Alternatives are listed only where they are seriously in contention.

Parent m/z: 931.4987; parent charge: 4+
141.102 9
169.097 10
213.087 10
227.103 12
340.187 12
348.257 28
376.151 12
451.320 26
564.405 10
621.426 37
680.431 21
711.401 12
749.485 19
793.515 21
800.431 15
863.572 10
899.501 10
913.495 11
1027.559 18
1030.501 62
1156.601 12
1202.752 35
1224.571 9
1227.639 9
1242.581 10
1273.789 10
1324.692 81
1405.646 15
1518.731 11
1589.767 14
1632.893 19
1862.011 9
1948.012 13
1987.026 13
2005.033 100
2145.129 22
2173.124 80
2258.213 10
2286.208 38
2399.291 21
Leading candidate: [+304.2071]-VYLLPDGREEGVGGSGGGPALLPAEGAVFLTTYR, probability 0.90
Mods: a TMTpro tag on the N-terminus
Precursor error: +0.5 ppm
Bond coverage: 13 of 33
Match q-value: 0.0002
Measured neutral mass: 3721.966 Da
Order not fixed by the main ion series: V1-L3, P5-V12, G13-G17, P19-A20, G26-A27, F29-R34
Explained peaks:
| m/z | ion |
|---|---|
| 800.43 | y6 |
| 899.50 | y7 |
| 1027.56 | y9 |
| 1156.60 | y10 |
| 1227.64 | y11 |
| 1324.69 | y12 |
| 680.43 | b3 |
| 793.52 | b4 |
| 1632.89 | b12 |
| 1948.01 | b17 |
| 2005.03 | b18 |
| 2173.12 | b20 |
| 2286.21 | b21 |
| 2399.29 | b22 |
| 1987.03 | b18-18 |
| 2145.13 | a20 |
| 2258.21 | a21 |
| 141.10 | internal PA-28 |
| 169.10 | internal PA |
| 213.09 | internal PD |

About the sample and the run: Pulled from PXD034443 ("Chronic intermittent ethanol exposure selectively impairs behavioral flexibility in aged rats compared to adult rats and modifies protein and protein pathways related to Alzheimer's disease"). Species of origin: Rattus norvegicus. The sample: material: hippocampus; time: aged (70 weeks old at start); tmt mix: ethanol gavage and water gavage rats; fraction: 7. Proteolysis was carried out with trypsin. Instrument: Q Exactive HF.